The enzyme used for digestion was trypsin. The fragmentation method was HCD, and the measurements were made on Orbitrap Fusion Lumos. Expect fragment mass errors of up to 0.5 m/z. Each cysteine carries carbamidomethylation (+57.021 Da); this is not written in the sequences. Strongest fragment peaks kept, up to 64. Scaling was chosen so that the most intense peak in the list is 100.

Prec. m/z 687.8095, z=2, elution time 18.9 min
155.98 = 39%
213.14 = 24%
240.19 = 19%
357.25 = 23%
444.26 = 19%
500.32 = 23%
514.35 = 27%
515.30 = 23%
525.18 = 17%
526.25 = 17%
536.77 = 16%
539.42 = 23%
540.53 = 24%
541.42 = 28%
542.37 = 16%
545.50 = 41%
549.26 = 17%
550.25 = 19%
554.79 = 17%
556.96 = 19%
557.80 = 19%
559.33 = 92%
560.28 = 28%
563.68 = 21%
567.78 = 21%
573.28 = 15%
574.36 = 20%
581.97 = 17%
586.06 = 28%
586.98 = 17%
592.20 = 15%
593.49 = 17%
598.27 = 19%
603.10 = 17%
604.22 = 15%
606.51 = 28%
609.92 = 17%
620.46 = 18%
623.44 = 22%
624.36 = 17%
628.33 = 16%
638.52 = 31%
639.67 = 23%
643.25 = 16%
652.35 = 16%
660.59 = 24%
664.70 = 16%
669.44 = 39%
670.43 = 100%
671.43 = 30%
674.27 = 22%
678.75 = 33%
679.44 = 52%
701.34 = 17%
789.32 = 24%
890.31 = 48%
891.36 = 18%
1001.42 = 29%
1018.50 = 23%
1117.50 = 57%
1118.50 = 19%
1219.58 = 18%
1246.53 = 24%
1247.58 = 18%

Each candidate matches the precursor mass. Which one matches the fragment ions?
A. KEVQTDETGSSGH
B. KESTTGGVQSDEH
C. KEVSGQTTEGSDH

Option A, KEVQTDETGSSGH. A count of matched b and y ions gives 18 for A, 12 for B and 10 for C.

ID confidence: 0.99
Peak labels: 155.98 = y1; 213.14 = y2; 240.19 = b2-H2O; 357.25 = b3; 444.26 = y5; 545.50 = y6; 559.33 = y11++; 581.97 = b11++; 674.27 = y7; 678.75 = precursor-H2O++; 701.34 = b6; 789.32 = y8; 890.31 = y9; 891.36 = y9 isotope; 1001.42 = y10-NH3; 1018.50 = y10; 1117.50 = y11; 1118.50 = y11 isotope; 1219.58 = b12; 1246.53 = y12; 1247.58 = y12 isotope